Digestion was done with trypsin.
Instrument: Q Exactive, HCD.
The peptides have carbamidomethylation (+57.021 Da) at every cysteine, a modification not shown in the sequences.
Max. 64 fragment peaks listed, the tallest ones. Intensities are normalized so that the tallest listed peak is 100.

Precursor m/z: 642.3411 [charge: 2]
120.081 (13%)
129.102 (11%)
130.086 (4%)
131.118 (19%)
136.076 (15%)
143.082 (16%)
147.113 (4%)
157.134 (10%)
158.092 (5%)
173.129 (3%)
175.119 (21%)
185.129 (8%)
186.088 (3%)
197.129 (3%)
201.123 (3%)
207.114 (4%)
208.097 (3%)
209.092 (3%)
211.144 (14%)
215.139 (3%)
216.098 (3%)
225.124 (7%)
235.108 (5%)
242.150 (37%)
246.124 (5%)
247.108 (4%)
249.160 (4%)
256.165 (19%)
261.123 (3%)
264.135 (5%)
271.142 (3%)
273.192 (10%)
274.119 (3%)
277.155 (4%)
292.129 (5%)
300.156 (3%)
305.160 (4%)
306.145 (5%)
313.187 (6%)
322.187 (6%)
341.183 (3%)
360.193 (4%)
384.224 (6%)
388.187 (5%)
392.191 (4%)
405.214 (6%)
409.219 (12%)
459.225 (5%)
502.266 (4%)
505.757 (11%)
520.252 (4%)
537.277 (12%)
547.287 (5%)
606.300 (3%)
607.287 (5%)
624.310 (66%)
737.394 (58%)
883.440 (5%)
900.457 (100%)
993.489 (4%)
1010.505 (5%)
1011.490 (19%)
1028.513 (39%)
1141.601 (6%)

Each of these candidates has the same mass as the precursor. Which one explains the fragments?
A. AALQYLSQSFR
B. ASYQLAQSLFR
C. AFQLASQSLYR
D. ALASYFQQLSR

The peptide is AALQYLSQSFR (A). Matching b and y ions: 13 for A, 2 for B, 1 for C and 4 for D.

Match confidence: 99%
Peak identities: 175.119 y1; 322.187 y2; 409.219 y3; 537.277 y4; 624.310 y5; 737.394 y6; 900.457 y7; 1028.513 y8; 1141.601 y9; 143.082 b2; 256.165 b3; 384.224 b4; 547.287 b5; 158.092 y1-17; 305.160 y2-17; 392.191 y3-17; 520.252 y4-17; 606.300 y5-18; 607.287 y5-17; 360.193 y6-18^2; 1010.505 y8-18; 1011.490 y8-17; 505.757 y8-18^2; 157.134 internal AL-28; 173.129 internal LS-28; 185.129 internal AL; 201.123 internal LS; 207.114 internal SF-28; 216.098 internal SQ; 235.108 internal SF; 242.150 internal LQ; 249.160 internal YL-28; 264.135 internal QY-28; 277.155 internal YL; 292.129 internal QY; 313.187 internal ALQ; 405.214 internal LQY; 120.081 immonium F; 136.076 immonium Y